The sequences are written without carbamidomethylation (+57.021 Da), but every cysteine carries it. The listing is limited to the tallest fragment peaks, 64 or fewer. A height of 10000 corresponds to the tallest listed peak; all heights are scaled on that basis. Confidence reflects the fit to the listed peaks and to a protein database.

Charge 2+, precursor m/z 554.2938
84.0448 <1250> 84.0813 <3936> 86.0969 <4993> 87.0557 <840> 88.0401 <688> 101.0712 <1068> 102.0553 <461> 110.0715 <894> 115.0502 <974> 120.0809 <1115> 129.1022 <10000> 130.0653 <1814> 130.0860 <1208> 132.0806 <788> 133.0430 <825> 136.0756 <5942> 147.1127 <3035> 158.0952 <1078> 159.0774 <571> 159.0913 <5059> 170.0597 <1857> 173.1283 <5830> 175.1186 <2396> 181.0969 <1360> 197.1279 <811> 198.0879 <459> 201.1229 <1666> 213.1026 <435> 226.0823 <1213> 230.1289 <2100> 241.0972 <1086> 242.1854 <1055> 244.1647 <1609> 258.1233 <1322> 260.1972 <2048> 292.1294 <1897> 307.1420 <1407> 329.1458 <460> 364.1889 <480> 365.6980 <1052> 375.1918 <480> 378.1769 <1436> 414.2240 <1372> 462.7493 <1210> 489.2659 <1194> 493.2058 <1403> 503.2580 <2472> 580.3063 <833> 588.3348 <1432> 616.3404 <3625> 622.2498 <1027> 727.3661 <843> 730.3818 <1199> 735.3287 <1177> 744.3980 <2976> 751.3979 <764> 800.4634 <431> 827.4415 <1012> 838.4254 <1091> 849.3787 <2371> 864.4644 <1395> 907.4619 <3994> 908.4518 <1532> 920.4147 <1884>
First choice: SLYQIQAER (0.99)
Elemental formula: C48H78N14O16 | Theoretical neutral mass: 1106.5720 Da | Precursor mass error: +0.9 ppm | Bond coverage: 5 of 8 | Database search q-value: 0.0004 | Protein match: UDP-N-acetylglucosamine diphosphorylase (NEZAVI_LOCUS169, A0A9P0H0H3) | Residues: 134-142 | Protein's organism: Nezara viridula | Neutral mass: 1106.573 Da
Peak labels: 175.1186 = y1; 503.2580 = y4; 616.3404 = y5; 744.3980 = y6; 907.4619 = y7; 201.1229 = b2; 364.1889 = b3; 727.3661 = y6-NH3; 173.1283 = a2; 329.1458 = int QAE; 84.0448 = Imm-E-H2O; 86.0969 = Imm-L/I; 101.0712 = Imm-Q; 102.0553 = Imm-E; 136.0756 = Imm-Y
Likely also present: WANLEDACK/2 at m/z 553.75, with 147.1127 = y1; 258.1233 = b2; 307.1420 = y2; 378.1769 = y3; 493.2058 = y4; 622.2498 = y5; 735.3287 = y6; 849.3787 = y7; 920.4147 = y8

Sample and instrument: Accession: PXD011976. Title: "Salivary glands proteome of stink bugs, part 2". This sample is of Nezara viridula origin. Proteolysis was carried out with trypsin. Mass spectrometer used: Q Exactive Plus.